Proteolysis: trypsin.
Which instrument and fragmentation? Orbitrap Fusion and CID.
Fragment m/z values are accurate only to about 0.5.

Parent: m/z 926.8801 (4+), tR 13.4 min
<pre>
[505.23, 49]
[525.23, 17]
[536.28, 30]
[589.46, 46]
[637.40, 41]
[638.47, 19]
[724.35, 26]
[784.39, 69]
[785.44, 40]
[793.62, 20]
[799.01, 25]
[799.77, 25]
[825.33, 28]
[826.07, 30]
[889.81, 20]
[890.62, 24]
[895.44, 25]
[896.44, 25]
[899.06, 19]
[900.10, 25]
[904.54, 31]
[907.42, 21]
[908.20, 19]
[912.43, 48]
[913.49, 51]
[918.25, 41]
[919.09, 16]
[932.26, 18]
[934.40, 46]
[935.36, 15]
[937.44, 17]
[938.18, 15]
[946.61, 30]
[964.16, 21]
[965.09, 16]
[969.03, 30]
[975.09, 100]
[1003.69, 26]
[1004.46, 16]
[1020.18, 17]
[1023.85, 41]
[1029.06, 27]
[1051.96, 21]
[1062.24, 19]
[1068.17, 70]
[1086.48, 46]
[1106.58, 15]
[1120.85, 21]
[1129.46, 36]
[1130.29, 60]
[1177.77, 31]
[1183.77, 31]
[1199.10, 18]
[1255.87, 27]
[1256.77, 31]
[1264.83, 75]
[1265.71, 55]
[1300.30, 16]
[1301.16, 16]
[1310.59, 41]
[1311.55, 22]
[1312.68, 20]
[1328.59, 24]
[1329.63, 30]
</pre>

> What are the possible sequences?
1) [+229.1629]-C[+57.0215]DGWADC[+57.0215]TDHSDELNC[+57.0215]SC[+57.0215]DAGHQFTC[+57.0215]K[+229.1629] (prob. 99%)

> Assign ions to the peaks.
{"536.28": "y2", "637.40": "y3", "784.39": "y4", "912.43": "y5", "1106.58": "y7", "1177.77": "y8", "589.46": "y8(2+)", "907.42": "y13(2+)", "964.16": "y14(2+)", "1129.46": "y17(2+)", "505.23": "b2", "934.40": "b6", "1310.59": "b9", "825.33": "b12(2+)", "889.81": "b13(2+)", "946.61": "b14(2+)", "1003.69": "b15(2+)", "1264.83": "b19(2+)", "1300.30": "b20(2+)", "1328.59": "b21(2+)", "895.44": "y5-NH3", "937.44": "b14-H2O(2+)", "724.35": "b10(2+) or y16(3+)", "638.47": "y3 13C", "785.44": "y4 13C", "935.36": "b6 13C", "1311.55": "b9 13C"}

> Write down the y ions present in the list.
y2, y3, y4, y5, y7, y8, y13, y14 and y17.

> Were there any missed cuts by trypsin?
No site was missed.